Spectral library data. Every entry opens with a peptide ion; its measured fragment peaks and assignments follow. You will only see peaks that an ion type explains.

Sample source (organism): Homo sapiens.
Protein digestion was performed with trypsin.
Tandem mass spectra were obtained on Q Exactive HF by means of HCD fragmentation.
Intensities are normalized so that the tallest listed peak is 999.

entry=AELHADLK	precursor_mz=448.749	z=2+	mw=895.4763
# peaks
129.102 999 [y1-18]
130.086 524 [y1-17]
147.113 934 [y1]
173.092 409 [a2]
201.087 392 [b2]
260.196 913 [y2]
348.705 174 [y6^2]
446.261 218 [y4]
451.233 175 [b4]
583.320 295 [y5]
637.290 534 [b6]
696.402 178 [y6]
Certainty: almost certain